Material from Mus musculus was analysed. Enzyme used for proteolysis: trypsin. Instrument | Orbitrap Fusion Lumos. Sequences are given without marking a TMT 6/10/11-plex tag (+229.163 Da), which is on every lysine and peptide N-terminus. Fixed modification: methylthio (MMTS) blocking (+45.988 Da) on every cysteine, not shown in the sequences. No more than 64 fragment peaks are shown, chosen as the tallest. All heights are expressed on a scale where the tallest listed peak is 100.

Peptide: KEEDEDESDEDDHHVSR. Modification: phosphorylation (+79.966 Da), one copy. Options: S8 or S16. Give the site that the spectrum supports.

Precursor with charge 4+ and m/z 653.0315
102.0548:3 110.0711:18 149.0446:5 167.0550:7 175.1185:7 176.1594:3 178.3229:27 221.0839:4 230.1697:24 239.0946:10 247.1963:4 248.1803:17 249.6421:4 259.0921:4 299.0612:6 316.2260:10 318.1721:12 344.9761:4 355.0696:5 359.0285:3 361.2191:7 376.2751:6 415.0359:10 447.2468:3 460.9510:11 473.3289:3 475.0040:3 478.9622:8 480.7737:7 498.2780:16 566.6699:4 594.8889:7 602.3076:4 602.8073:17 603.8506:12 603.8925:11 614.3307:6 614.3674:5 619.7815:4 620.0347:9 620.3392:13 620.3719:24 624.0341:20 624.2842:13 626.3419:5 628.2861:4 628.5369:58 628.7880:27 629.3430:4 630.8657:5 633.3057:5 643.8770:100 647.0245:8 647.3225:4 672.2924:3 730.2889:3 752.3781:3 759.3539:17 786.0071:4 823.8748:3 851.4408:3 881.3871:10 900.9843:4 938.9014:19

For y5++ at 318.1721, y3+ at 361.2191 and y4+ at 498.2780, S8 gives a match and placement on S16 gives none. Site = S8; peptide = KEEDEDES(ph)DEDDHHVSR.

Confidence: 99%
Peak identities: 102.0548 (immonium E) | 110.0711 (immonium H) | 175.1185 (y1+) | 230.1697 (tag ion) | 249.6421 (y4++) | 318.1721 (y5++) | 361.2191 (y3+) | 480.7737 (b4++) | 498.2780 (y4+) | 602.8073 (b6++) | 628.5369 (precursor-H3PO4++++) | 628.7880 (precursor-H3PO4++++ iso1) | 759.3539 (b9-H3PO4++) | 823.8748 (b10-H3PO4++) | 881.3871 (b11-H3PO4++) | 938.9014 (b12-H3PO4++)